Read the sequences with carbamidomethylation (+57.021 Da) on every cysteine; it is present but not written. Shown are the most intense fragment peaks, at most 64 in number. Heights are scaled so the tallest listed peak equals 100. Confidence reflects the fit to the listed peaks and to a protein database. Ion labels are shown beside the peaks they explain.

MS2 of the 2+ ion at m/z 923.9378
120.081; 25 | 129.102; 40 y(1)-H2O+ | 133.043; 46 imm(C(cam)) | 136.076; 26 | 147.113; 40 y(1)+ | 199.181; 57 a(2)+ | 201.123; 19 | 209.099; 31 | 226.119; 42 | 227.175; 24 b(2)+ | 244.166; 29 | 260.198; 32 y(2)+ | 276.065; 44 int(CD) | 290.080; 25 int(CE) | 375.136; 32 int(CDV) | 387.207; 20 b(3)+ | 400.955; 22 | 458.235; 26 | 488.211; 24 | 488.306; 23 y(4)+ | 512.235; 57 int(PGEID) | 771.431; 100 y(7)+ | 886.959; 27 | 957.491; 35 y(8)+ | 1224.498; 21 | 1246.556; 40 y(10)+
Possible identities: {"ILCDVCEWPGEIDLK": "confident"}
Formula: C81H127N19O26S2; Theoretical neutral mass: 1845.8641 Da; Bond coverage: 8 of 14; Measured neutral mass: 1845.861 Da; Order not fixed by the main ion series: D4-V5, C6-E7, P9-E11, I12-D13

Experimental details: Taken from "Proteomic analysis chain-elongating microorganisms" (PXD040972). Sample details: organism: Clostridium kluyveri-dominated enrichment culture; material: cell pellet; medium: mineral medium. The digesting enzyme was trypsin. Which instrument and fragmentation? Q Exactive and HCD.